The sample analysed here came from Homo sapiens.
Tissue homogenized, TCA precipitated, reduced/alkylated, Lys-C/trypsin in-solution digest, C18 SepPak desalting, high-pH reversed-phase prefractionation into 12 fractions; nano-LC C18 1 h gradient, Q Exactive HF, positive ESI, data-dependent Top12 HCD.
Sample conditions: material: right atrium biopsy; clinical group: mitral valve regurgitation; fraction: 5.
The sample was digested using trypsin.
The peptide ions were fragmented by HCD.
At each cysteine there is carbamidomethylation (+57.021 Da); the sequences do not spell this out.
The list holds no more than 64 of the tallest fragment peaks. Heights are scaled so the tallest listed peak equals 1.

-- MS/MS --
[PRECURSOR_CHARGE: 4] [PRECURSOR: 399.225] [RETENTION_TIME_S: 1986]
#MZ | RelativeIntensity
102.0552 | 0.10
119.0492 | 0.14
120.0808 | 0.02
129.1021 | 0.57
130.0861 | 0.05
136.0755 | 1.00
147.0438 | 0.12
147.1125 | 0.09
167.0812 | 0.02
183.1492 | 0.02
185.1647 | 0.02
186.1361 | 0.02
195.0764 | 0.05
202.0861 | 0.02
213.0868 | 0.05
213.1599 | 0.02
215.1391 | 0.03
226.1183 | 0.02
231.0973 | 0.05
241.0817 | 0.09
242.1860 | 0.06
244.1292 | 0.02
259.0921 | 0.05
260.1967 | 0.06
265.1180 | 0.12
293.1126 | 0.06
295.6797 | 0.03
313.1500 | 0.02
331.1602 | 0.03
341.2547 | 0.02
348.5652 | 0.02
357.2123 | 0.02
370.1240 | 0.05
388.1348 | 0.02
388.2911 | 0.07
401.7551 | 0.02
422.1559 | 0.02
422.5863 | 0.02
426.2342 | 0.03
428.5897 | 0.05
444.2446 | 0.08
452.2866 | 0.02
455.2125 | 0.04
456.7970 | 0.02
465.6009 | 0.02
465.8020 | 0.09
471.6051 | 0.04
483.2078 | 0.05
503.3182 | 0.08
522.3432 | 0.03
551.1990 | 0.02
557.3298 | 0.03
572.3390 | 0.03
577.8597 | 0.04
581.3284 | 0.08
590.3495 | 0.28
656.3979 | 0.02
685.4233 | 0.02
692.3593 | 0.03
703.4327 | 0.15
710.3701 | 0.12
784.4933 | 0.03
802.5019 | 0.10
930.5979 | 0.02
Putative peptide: YEEEIKVLSDKLK, secure
Theoretical neutral mass: 1592.8661 Da | Share of listed intensity explained: 78% | Bonds covered: 11 of 12 | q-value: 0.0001 | Protein match: Tropomyosin alpha-1 chain (TPM1, P09493) | Location: 221-233 | Measured neutral mass: 1592.871 Da | Residues whose order the peaks leave open: Y1-E2
Peak annotations: 147.11 [y1 +K]; 260.20 [y2 +L]; 388.29 [y3 +K]; 503.32 [y4 +D]; 590.35 [y5 +S]; 295.68 [y5^2]; 703.43 [y6 +L]; 802.50 [y7 +V]; 401.76 [y7^2]; 930.60 [y8 +K]; 465.80 [y8^2]; 522.34 [y9^2 +I]; 348.57 [y9^3]; 293.11 [b2 +YE]; 422.16 [b3 +E]; 551.20 [b4 +E]; 129.10 [y1-H2O]; 130.09 [y1-NH3]; 242.19 [y2-H2O]; 186.14 [y3-NH3^2]; 572.34 [y5-H2O]; 685.42 [y6-H2O]; 784.49 [y7-H2O]; 456.80 [y8-H2O^2]; 577.86 [y10-H2O^2]; 265.12 [a2]; 185.16 [int. VL-CO]; 213.16 [int. VL]; 231.10 [int. EE-CO]; 241.08 [int. EE-H2O]; 244.13 [int. DK]; 259.09 [int. EE]; 313.15 [int. SDK-H2O]; 331.16 [int. SDK]; 341.25 [int. IKV]; 357.21 [int. DKL]; 370.12 [int. EEE-H2O]; 388.13 [int. EEE]; 444.24 [int. LSDK]; 102.06 [Imm-E]; 136.08 [Imm-Y]